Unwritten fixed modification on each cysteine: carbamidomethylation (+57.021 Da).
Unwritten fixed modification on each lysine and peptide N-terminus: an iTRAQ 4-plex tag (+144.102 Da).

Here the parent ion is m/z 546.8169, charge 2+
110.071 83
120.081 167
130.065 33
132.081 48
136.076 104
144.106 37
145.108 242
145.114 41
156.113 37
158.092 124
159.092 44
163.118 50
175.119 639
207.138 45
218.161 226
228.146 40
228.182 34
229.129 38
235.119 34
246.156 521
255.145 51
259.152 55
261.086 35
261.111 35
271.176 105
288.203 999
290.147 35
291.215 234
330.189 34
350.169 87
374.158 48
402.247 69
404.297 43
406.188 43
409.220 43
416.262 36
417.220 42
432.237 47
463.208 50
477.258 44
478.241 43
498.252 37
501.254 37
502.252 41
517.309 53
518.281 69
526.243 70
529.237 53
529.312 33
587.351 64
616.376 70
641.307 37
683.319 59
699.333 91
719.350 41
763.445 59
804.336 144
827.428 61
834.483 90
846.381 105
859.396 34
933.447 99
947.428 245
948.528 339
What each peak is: {"imm. F": 120.081, "intact tag": 145.108, "y1-NH3": 158.092, "y1": 175.119, "y2-H2O": 228.146, "y2-NH3": 229.129, "y2": 246.156, "b1": 259.152, "b2": 330.189, "y4": 416.262, "b3": 477.258, "y5": 517.309, "y6": 616.376, "y7": 763.445, "y8": 834.483}
Best hit: NAFVTGIAR
Estimated confidence: 99%
Molecular formula: C46[13C]3H81N14[15N]O13; Theoretical neutral mass: 1091.6209 Da; Intensity explained: 33%; Bond coverage: 7 of 8; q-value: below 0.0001; Neutral mass: 1091.619 Da

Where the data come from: The specimen is from Mus musculus. Sample details: material: sperm; itraq mix: Cmtm4 knockout and wild type. The digest was prepared with trypsin. The measurements were made on Q Exactive.